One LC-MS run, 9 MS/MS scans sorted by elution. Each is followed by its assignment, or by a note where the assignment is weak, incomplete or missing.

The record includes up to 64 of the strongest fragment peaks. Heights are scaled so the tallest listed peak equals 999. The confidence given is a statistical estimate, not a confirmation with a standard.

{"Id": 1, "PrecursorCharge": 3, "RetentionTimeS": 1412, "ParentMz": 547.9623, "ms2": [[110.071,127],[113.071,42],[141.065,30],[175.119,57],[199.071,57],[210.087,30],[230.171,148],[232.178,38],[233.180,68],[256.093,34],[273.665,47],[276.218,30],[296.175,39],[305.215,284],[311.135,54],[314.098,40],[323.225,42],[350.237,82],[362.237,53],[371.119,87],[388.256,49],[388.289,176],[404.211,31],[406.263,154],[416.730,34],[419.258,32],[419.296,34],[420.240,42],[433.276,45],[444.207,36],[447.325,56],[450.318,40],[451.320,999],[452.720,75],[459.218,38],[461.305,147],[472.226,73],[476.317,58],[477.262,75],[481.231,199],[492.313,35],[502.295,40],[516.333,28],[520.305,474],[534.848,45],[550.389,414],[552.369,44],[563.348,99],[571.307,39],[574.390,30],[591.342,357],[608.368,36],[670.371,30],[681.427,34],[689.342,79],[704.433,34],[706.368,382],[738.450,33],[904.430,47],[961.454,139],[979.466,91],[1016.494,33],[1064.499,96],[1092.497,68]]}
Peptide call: [TMTpro]-TNADTD[Dehydrated]GMVK[TMTpro]
Reliability: possible
Next best: [TMTpro]-TNADT[Dehydrated]DGMVK[TMTpro] - unlikely
Precursor neutral mass: 1640.865 Da
Ions assigned under the best match:
  199.071 int(TD[Dehydrated])
  256.093 int(TD[Dehydrated]G)
  305.215 intact tag
  314.098 int(DTD[Dehydrated])
  371.119 int(DTD[Dehydrated]G)
  406.263 b1+
  451.320 y1+
  492.313 a2+
  502.295 b2-H2O+
  520.305 b2+
  550.389 y2+
  563.348 a3+
  591.342 b3+
  681.427 y3+
  689.342 b4-NH3+
  706.368 b4+
  738.450 y4+
  904.430 b6+
  961.454 b7+
  1064.499 a8+
  1092.497 b8+

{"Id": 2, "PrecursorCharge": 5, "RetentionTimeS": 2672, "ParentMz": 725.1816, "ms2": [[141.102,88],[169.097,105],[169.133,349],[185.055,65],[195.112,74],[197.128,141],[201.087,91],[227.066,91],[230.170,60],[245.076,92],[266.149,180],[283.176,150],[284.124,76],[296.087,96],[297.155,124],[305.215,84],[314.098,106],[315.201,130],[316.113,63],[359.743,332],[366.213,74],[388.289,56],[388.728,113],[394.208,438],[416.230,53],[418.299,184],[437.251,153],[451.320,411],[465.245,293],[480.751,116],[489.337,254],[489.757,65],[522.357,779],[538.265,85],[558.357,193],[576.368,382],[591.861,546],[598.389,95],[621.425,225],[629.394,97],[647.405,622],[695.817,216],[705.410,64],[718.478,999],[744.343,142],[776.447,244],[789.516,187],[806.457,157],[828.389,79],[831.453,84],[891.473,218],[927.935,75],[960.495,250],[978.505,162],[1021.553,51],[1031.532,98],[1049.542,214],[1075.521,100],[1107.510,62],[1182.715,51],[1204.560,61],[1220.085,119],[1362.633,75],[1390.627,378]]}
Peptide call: [TMTpro]-LASAEDSAPADK[TMTpro]DEDEGEPPAQAPVAK[TMTpro] at M+1
Reliability: confident
Chemical formula: C137[13C]21H253N33[15N]6O56 | Theoretical neutral mass: 3619.8675 Da | Intensity explained: 76% | Cleavages seen: 14 of 26 | Precursor neutral mass: 3620.872 Da (M+1 peak)
Ions assigned:
  141.102 int(AP-CO)
  169.097 int(AP)
  169.133 int(PV-CO)
  195.112 int(PP)
  197.128 int(PV)
  201.087 int(AE)
  227.066 int(ED-H2O)
  245.076 int(ED)
  266.149 int(PPA)
  284.124 int(PAD)
  297.155 int(PAQ)
  305.215 intact tag
  316.113 int(AED)
  359.743 y4++
  394.208 int(PPAQ)
  418.299 b1+
  451.320 y1+
  465.245 int(PPAQA)
  489.337 b2+
  522.357 y2+
  558.357 b3-H2O+
  576.368 b3+
  591.861 y9++
  621.425 y3+
  629.394 b4-H2O+
  647.405 b4+
  718.478 y4+
  776.447 b5+
  789.516 y5+
  831.453 int(PADK[TMTpro]D)
  891.473 b6+
  960.495 b7-H2O+
  978.505 b7+
  1021.553 a8+
  1031.532 b8-H2O+
  1049.542 b8+
  1182.715 y9+
  1220.085 b18++

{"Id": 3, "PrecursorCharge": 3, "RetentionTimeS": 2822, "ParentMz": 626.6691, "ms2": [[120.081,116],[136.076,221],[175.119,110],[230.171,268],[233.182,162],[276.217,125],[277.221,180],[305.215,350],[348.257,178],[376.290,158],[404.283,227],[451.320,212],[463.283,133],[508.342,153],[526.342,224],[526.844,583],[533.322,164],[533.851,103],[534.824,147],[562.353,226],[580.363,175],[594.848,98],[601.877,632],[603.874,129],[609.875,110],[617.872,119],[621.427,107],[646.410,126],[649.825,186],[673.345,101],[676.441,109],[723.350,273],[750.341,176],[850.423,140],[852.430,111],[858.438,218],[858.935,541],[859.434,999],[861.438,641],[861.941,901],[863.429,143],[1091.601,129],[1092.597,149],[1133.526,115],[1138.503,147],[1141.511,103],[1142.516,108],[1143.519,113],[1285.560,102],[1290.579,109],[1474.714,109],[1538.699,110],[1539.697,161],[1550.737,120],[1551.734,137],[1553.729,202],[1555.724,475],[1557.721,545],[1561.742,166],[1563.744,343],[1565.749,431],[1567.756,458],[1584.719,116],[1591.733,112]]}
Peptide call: [TMTpro]-VELVTGEEDEK[TMTpro] plus a sodium ion in place of a proton (+21.982 Da), site not determined
Reliability: possible
Precursor neutral mass: 1876.985 Da
Ions assigned:
  305.215 intact tag
  376.290 a1+
  404.283 b1+
  451.320 y1+
  533.322 b2+
  562.353 y2-H2O+
  580.363 y2+
  646.410 b3+
  673.345 y9++
  1133.526 y7+
  1474.714 y10+

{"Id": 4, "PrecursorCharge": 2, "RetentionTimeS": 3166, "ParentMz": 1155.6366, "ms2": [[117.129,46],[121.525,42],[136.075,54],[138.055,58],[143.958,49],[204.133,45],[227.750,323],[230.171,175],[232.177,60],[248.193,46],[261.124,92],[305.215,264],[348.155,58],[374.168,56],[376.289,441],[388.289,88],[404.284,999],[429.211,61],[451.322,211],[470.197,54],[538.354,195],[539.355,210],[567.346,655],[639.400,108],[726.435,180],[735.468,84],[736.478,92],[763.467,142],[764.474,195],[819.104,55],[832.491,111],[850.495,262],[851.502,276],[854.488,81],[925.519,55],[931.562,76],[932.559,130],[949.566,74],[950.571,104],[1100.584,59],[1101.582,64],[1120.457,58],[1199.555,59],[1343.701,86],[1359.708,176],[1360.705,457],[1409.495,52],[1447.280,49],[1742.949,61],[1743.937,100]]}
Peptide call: [TMTpro]-VYPVSVPYSSAQSTSK[TMTpro] at M+2
Reliability: confident
Chemical formula: C92[13C]14H168N20[15N]4O32 | Theoretical neutral mass: 2307.2608 Da | Intensity explained: 78% | Cleavages seen: 11 of 15 | Precursor neutral mass: 2309.259 Da (M+2 peak)
Ions assigned:
  136.075 imm. Y
  261.124 int(YP)
  305.215 intact tag
  348.155 int(PYS)
  374.168 int(SSAQ)
  376.289 a1+
  404.284 b1+
  451.322 y1+
  538.354 y2+
  539.355 a2+
  567.346 b2+
  639.400 y3+
  726.435 y4+
  735.468 a4+
  736.478 a4+ isotope
  763.467 b4+
  764.474 b4+ isotope
  832.491 b5-H2O+
  850.495 b5+
  851.502 b5+ isotope
  854.488 y5+
  925.519 y6+
  931.562 b6-H2O+
  932.559 b6-H2O+ isotope
  949.566 b6+
  950.571 b6+ isotope
  1359.708 y10+
  1360.705 y10+ isotope

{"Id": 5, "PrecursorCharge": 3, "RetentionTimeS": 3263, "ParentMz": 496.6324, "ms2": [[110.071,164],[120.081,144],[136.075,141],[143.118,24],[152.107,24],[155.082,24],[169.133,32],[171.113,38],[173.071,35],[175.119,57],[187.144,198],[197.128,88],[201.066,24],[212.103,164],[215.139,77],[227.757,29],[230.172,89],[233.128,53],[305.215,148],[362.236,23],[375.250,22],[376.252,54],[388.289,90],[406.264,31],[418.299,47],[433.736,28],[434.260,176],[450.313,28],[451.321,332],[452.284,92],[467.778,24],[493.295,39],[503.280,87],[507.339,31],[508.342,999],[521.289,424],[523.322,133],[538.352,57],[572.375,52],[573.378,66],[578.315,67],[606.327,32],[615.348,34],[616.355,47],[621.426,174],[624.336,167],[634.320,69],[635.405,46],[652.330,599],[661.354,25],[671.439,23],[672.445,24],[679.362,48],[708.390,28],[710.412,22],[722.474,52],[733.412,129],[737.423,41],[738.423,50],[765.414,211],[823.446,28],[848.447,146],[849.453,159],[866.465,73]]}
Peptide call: [TMTpro]-ESMLTLGK[TMTpro] at M+1
Reliability: confident
Chemical formula: C53[13C]14H117N11[15N]4O19S | Theoretical neutral mass: 1485.8722 Da | Intensity explained: 66% | Cleavages seen: 7 of 7 | Precursor neutral mass: 1486.875 Da (M+1 peak)
Ions assigned:
  143.118 int(LG-CO)
  171.113 int(LG)
  187.144 int(LT-CO)
  197.128 int(LT-H2O)
  215.139 int(LT)
  305.215 intact tag
  406.264 a1+
  434.260 b1+
  451.321 y1+
  493.295 a2+
  503.280 b2-H2O+
  508.342 y2+
  521.289 b2+
  621.426 y3+
  624.336 a3+
  634.320 b3-H2O+
  652.330 b3+
  722.474 y4+
  737.423 a4+
  738.423 a4+ isotope
  765.414 b4+
  848.447 b5-H2O+
  849.453 b5-H2O+ isotope
  866.465 b5+

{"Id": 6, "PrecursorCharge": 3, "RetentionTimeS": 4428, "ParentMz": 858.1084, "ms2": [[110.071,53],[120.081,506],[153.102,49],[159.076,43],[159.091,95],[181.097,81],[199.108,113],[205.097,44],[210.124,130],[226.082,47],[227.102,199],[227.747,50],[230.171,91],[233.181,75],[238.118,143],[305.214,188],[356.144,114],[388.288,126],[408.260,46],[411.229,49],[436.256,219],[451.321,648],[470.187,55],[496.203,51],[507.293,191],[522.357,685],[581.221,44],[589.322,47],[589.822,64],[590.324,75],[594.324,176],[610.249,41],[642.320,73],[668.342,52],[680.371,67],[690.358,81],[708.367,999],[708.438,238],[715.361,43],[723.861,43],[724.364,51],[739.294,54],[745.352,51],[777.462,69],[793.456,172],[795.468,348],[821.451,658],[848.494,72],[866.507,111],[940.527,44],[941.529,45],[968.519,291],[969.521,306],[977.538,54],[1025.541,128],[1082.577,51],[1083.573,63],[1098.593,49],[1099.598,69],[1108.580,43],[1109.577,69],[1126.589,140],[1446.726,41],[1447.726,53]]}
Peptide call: [TMTpro]-MASNIFGTPEEN[Ammonia-loss]QASWAK[TMTpro]
Reliability: possible
Next best: [TMTpro]-MASNIFGTPEENQ[Ammonia-loss]ASWAK[TMTpro] - unlikely
Precursor neutral mass: 2571.303 Da
Ions assigned under the best match:
  120.081 imm. F
  159.076 int(AS)
  159.091 imm. W
  181.097 int(TP-H2O)
  199.108 int(TP)
  205.097 int(FG)
  226.082 int(N[Ammonia-loss]Q)
  227.102 int(PE)
  305.214 intact tag
  356.144 int(PEE)
  408.260 a1+
  436.256 b1+
  451.321 y1+
  507.293 b2+
  522.357 y2+
  581.221 int(PEEN[Ammonia-loss]Q)
  594.324 b3+
  680.371 a4+
  690.358 b4-H2O+
  708.367 b4+
  708.438 y3+
  723.861 y10++
  724.364 y10++ isotope
  777.462 y4-H2O+
  793.456 a5+
  795.468 y4+
  821.451 b5+
  848.494 y5-H2O+
  866.507 y5+
  940.527 a6+
  941.529 a6+ isotope
  968.519 b6+
  969.521 b6+ isotope
  977.538 y6-NH3+
  1025.541 b7+
  1098.593 a8+
  1108.580 b8-H2O+
  1126.589 b8+
  1446.726 y10+
  1447.726 y10+ isotope

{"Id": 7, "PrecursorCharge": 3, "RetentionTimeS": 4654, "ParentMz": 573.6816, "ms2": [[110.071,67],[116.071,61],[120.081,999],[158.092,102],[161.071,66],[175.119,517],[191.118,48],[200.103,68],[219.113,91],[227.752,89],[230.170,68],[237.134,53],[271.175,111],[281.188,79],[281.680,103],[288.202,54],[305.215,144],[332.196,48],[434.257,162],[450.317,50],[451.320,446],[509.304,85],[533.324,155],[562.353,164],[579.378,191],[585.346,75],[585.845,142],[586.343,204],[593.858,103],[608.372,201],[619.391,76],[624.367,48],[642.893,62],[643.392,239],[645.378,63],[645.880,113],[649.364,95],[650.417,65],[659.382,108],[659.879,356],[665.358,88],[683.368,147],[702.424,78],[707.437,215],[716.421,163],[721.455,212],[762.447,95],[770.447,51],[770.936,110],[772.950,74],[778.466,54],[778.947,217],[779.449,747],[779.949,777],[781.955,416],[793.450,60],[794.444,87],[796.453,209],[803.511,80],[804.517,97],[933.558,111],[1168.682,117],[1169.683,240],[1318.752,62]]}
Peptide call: [TMTpro]-EVPREALAFIIR at M+1
Reliability: confident
Chemical formula: C73[13C]7H133N19[15N]2O20 | Theoretical neutral mass: 1717.0211 Da | Intensity explained: 38% | Cleavages seen: 8 of 11 | Precursor neutral mass: 1718.023 Da (M+1 peak)
Ions assigned:
  120.081 imm. F
  158.092 y1-NH3+
  175.119 y1+
  271.175 y2-NH3+
  288.202 y2+
  305.215 intact tag
  332.196 int(LAF)
  434.257 b1+
  533.324 b2+
  585.845 b8++
  586.343 b8++ isotope
  619.391 y5+
  642.893 y11++
  643.392 y11++ isotope
  659.382 b9++
  659.879 b9++ isotope
  803.511 y7+
  804.517 y7+ isotope
  1168.682 y10-NH3+
  1169.683 y10-NH3+ isotope

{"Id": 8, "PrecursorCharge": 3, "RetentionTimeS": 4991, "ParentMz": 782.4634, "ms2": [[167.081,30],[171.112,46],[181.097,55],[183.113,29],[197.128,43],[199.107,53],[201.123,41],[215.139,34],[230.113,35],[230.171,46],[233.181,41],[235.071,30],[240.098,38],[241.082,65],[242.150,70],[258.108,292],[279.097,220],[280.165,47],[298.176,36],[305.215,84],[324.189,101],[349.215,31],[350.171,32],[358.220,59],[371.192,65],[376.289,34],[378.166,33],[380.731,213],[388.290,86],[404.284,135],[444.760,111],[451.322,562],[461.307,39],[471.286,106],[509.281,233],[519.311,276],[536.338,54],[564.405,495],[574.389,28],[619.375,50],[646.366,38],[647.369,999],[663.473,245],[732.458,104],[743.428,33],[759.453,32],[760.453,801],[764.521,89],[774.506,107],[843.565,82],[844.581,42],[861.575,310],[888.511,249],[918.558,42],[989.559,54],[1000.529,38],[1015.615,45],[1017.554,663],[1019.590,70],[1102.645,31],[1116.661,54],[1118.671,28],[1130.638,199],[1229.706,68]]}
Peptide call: [TMTpro]-VDQIQEIVTGN[Ammonia-loss]PTVIK[TMTpro]
Reliability: possible
Precursor neutral mass: 2344.368 Da
Ions assigned:
  171.112 int(PT-CO)
  181.097 int(PT-H2O)
  183.113 int(VT-H2O)
  199.107 int(PT)
  201.123 int(VT)
  230.113 int(QE-CO)
  240.098 int(QE-H2O)
  242.150 int(QI)
  258.108 int(QE)
  280.165 int(PTV-H2O)
  298.176 int(PTV)
  305.215 intact tag
  371.192 int(IQE)
  376.289 a1+
  404.284 b1+
  451.322 y1+
  471.286 y6-NH3++
  519.311 b2+
  564.405 y2+
  619.375 a3+
  647.369 b3+
  663.473 y3+
  732.458 a4+
  743.428 b4-NH3+
  760.453 b4+
  764.521 y4+
  843.565 y5-H2O+
  861.575 y5+
  888.511 b5+
  989.559 a6+
  1000.529 b6-NH3+
  1015.615 y7+
  1017.554 b6+
  1102.645 a7+
  1116.661 y8+
  1130.638 b7+
  1229.706 b8+

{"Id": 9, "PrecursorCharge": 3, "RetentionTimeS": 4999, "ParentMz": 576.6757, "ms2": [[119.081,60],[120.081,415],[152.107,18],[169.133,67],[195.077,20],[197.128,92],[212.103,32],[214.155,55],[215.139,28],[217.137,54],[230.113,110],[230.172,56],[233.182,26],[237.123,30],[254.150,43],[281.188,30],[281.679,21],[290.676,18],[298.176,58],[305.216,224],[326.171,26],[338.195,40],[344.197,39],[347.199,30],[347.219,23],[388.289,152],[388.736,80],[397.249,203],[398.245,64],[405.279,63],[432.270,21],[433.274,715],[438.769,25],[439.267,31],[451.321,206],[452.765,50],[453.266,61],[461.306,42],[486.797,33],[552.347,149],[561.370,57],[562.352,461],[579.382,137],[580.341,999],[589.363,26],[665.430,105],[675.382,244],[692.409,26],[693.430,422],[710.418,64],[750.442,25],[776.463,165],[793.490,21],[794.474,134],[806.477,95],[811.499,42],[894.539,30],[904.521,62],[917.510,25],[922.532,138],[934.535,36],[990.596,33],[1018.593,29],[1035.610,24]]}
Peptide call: unassigned
Precursor neutral mass: 1727.005 Da

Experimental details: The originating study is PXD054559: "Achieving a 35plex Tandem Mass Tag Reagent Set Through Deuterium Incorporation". Taxonomy: Homo sapiens. Conditions of this sample: material: cells. The sample was digested using trypsin. Fragmentation method: HCD.